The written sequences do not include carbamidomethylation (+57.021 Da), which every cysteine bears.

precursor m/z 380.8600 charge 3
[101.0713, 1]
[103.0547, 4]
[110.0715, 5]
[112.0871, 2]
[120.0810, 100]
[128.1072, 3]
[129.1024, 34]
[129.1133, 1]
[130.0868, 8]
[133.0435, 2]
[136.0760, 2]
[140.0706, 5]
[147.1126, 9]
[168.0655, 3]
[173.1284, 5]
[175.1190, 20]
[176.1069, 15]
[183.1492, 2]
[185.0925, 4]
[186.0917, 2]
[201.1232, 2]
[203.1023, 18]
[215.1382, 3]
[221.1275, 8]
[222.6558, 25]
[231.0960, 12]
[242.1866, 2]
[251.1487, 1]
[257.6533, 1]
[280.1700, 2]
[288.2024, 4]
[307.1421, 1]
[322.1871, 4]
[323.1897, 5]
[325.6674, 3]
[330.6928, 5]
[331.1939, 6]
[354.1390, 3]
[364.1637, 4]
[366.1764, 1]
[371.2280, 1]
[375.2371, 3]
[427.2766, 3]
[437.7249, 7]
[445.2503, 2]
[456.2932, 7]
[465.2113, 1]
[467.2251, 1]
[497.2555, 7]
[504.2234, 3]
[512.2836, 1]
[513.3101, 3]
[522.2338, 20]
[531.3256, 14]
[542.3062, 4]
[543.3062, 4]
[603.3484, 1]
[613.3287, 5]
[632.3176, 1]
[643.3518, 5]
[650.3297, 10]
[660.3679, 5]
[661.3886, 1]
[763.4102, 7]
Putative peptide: FTELKGTGCK, probable
Modifications: only the fixed ones | Calculated monoisotopic mass: 1139.5645 Da | Explained intensity: 57% | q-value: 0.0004 | Taxon: Homo sapiens | Precursor neutral mass: 1139.558 Da | Residues the ladder does not order: T2-E3
Labelled peaks:
y1 147.1126
y2 307.1421
y3 364.1637
y4 465.2113
y5 522.2338
y6 650.3297
y6^2+ 325.6674
y7 763.4102
y9^2+ 497.2555
y1-18 129.1024
y1-17 130.0868
y5-18 504.2234
y6-18 632.3176
y8-18^2+ 437.7249
a2 221.1275
internal TE-28 203.1023
internal TE 231.0960
internal LK 242.1866
internal ELK 371.2280
imm(F) 120.0810
imm(C(cam)) 133.0435

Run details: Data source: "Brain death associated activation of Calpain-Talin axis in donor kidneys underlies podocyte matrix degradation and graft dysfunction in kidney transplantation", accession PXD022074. The biological material was derived from Homo sapiens. Sample details: run type: fraction series; material: kidney cortex biopsy, pooled; fraction: gel slice 15. The sample was digested using trypsin. The instrument in this experiment was Q Exactive HF.